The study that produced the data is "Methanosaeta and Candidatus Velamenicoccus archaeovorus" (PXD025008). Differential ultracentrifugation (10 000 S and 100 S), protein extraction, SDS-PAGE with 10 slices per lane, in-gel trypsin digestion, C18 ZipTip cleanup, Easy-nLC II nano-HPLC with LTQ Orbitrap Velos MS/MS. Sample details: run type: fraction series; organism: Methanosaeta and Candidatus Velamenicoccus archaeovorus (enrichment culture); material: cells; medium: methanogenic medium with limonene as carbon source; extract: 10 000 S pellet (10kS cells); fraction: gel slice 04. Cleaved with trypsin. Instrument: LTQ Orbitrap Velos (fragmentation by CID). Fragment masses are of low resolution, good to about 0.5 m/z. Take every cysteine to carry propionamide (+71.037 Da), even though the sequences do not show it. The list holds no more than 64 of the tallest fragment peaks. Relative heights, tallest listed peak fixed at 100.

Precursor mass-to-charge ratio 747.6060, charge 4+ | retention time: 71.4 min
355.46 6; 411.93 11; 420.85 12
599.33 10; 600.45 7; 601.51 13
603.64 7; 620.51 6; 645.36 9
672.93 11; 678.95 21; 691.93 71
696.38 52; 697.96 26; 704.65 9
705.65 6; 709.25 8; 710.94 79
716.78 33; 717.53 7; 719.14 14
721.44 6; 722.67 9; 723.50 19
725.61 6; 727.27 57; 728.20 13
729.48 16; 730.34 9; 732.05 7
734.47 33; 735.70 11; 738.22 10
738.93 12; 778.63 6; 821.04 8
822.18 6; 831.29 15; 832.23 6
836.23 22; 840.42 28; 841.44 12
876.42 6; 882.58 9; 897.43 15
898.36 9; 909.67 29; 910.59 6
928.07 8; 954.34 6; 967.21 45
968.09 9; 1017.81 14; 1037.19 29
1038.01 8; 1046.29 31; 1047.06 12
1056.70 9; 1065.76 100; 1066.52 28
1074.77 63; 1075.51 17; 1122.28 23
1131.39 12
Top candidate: STHGDTQLGGTDM(+15.99)DNTLIDYIATEFKK - 0.90
PTMs: oxidation on M13
Chemical formula: C127H199N33O48S
Mass error: +2.8 ppm
Explained intensity: 43%
Cleavages seen: 11 of 26
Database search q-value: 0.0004
Precursor neutral mass: 2986.395 Da
Identified fragments: y6 = 723.50 | y12^2 = 721.44 | y13^2 = 778.63 | y14^2 = 836.23 | y15^2 = 909.67 | y16^2 = 967.21 | y17^2 = 1017.81 | y17^3 = 678.95 | y18^2 = 1046.29 | y18^3 = 697.96 | y19^2 = 1074.77 | y20^2 = 1131.39 | b6 = 599.33 | b7 = 727.27 | b8 = 840.42 | b8^2 = 420.85 | b9 = 897.43 | b10 = 954.34 | b14^2 = 716.78 | y18-H2O^2 = 1037.19 | b7-H2O = 709.25 | b7 13C = 728.20 | b8 13C = 841.44 | b9 13C = 898.36